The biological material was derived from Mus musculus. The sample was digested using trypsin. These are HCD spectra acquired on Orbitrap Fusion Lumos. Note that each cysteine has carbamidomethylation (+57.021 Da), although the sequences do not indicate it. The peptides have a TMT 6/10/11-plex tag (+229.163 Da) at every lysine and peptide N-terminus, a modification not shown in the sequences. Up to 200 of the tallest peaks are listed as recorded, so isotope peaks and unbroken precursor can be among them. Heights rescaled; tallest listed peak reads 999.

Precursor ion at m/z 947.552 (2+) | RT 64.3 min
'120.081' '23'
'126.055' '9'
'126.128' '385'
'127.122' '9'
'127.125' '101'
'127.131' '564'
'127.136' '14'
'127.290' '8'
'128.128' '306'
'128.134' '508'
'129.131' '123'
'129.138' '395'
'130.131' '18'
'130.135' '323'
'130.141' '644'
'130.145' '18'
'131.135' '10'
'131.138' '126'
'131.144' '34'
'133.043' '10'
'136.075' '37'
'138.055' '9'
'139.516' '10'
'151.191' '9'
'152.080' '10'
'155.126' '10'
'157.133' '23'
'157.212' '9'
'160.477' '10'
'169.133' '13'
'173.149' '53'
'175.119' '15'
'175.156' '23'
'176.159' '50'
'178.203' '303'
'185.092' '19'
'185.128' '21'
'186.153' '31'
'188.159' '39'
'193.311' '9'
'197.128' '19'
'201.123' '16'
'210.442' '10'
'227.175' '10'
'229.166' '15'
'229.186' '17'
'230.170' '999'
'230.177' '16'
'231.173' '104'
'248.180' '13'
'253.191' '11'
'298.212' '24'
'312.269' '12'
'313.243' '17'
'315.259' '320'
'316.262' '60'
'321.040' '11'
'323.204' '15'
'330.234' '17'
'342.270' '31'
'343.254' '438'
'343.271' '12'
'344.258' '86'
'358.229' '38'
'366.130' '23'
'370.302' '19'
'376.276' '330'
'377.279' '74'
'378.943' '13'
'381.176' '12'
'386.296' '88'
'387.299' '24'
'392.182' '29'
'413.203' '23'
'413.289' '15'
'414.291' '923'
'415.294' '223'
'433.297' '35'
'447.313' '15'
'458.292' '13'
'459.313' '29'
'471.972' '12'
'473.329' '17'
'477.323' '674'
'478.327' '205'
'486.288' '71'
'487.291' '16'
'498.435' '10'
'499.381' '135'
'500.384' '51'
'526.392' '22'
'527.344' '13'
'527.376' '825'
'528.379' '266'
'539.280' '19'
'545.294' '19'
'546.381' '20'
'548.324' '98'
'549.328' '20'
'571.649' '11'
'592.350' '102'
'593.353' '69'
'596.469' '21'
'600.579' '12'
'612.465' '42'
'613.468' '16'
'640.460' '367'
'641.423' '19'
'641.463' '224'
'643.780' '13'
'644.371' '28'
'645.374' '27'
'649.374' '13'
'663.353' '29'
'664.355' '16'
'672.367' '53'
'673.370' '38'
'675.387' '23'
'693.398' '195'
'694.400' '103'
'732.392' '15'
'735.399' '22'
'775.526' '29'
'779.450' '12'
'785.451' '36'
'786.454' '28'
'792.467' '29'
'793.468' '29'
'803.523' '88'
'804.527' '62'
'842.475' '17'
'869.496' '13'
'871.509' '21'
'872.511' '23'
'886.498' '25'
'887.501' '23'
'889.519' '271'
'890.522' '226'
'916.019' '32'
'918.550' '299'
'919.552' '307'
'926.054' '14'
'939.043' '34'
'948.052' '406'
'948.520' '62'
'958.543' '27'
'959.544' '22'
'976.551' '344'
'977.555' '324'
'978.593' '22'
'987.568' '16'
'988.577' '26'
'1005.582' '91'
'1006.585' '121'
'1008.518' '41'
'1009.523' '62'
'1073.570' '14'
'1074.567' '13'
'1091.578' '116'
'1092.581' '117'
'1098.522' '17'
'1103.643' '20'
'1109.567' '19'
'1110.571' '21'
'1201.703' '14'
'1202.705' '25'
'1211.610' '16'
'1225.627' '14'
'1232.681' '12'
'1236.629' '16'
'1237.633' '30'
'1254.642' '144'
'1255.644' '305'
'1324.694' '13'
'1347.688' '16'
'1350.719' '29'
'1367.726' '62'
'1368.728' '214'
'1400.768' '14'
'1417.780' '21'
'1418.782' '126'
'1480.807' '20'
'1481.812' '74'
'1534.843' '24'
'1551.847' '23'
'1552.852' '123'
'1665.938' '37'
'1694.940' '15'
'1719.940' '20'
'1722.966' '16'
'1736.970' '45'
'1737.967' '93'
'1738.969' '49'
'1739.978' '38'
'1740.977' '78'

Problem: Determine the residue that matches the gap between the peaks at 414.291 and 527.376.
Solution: Spacing 113.085 -> leucine or isoleucine (L/I), residue mass 113.084.

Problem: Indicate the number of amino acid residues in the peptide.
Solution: The peptide is 13 residues long.

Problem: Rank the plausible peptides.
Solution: IAIIYDSPVTDTK, 0.99

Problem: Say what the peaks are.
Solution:
cleaved tag 230.170
b2+ 414.291
b3+ 527.376
y2+ 477.323
tag reporter 130.141
tag reporter 127.131
tag reporter 128.134
b1+ 343.254
tag reporter 129.138
tag reporter 126.128
b4+ 640.460
y7+ 976.551
y1+ 376.276
y7+ isotope 977.555
tag reporter 130.135
a1+ 315.259
b6+ isotope 919.552
tag reporter 128.128
b6+ 918.550
y6+ 889.519
b3+ isotope 528.379
y6+ isotope 890.522
b4+ isotope 641.463
b2+ isotope 415.294
y2+ isotope 478.327
y4+ 693.398
y9+ 1254.642
a3+ 499.381
tag reporter 131.138
tag reporter 129.131
y8+ isotope 1092.581
y8+ 1091.578
cleaved tag isotope 231.173
y4+ isotope 694.400
y3+ 592.350
tag reporter 127.125
b7+ 1005.582
b5+ 803.523
a2+ 386.296
b1+ isotope 344.258
y1+ isotope 377.279
y3+ isotope 593.353
y10+ 1367.726
b5+ isotope 804.527
a1+ isotope 316.262
a3+ isotope 500.384
a4+ 612.465
imm(Y) 136.075
tag reporter 131.144
prec-NH3++ 939.043
y5+ isotope 793.468
y2-H2O+ 459.313
y5+ 792.467
internal-IYD 392.182
a5+ 775.526
y7-H2O+ 958.543
a2+ isotope 387.299
internal-AII 298.212
internal-YDS 366.130
y4-H2O+ 675.387
y6-H2O+ isotope 872.511
internal-AI-CO 157.133
internal-PVTD 413.203
y12+ 1551.847
y7-H2O+ isotope 959.544
internal-AI 185.128
y6-H2O+ 871.509
b11+ 1417.780
y11+ 1480.807
internal-PV 197.128
internal-SP 185.092
tag reporter 130.131
tag reporter 130.145
y9-H2O+ 1236.629
internal-VT 201.123
b7-H2O+ 987.568
a4+ isotope 613.468
y11-NH3++ 732.392
y8-H2O+ 1073.570
tag reporter 127.136
b9+ 1201.703
y8-H2O+ isotope 1074.567
internal-PV-CO 169.133
internal-II 227.175
tag reporter 131.135
tag reporter 127.122